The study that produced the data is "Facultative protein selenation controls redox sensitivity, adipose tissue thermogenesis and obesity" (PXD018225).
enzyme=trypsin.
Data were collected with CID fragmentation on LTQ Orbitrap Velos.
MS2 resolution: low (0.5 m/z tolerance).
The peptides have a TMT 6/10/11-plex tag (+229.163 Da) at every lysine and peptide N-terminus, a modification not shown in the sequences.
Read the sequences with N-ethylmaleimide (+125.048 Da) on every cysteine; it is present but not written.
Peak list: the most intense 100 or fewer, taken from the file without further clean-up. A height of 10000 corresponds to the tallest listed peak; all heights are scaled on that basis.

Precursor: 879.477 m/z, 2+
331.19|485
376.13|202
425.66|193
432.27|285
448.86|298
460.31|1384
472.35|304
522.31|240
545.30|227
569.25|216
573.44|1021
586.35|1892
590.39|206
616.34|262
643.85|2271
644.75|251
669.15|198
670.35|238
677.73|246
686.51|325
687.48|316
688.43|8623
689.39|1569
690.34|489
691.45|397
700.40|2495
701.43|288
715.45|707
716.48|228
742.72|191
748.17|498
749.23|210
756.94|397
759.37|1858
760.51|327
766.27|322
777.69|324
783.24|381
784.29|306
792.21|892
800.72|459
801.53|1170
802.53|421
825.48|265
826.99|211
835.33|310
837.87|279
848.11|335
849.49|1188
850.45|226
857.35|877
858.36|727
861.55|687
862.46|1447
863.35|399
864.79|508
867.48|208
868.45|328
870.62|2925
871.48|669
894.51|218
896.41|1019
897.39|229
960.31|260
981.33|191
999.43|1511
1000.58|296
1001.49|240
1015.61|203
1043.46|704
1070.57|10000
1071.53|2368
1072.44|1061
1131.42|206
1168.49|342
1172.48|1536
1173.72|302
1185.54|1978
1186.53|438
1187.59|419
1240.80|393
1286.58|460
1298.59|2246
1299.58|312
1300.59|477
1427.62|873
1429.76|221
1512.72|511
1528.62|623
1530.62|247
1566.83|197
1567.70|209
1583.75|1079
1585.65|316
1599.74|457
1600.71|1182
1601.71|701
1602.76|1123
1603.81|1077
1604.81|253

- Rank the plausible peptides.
  TELDAHFENLLAR (99%)

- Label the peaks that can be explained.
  [(1070.57, "y9"), (688.43, "b4"), (870.62, "prec-H2O++"), (700.40, "b10++"), (1071.53, "y9 M+1"), (643.85, "b9++"), (1298.59, "y11"), (1185.54, "y10"), (586.35, "y5"), (759.37, "b5"), (689.39, "b4 M+1"), (1172.48, "b8"), (999.43, "y8"), (862.46, "y7"), (460.31, "b2"), (1583.75, "b12"), (573.44, "b3"), (896.41, "b6"), (1427.62, "y12"), (715.45, "y6"), (1043.46, "b7"), (1512.72, "b11"), (331.19, "b1"), (1286.58, "b9"), (1186.53, "y10 M+1"), (863.35, "y7 M+1"), (1168.49, "y10-NH3"), (868.45, "a6"), (760.51, "b5 M+1"), (1299.58, "y11 M+1"), (472.35, "y4"), (1000.58, "y8 M+1"), (432.27, "a2"), (670.35, "b4-H2O"), (897.39, "b6 M+1"), (716.48, "y6 M+1"), (545.30, "a3"), (569.25, "y5-NH3"), (1567.70, "b12-NH3 M+1"), (1566.83, "b12-NH3")]

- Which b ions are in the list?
  b1, b2, b3, b4, b5, b6, b7, b8, b9, b10, b11 and b12.

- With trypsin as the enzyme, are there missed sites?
  Missed cleavages: none.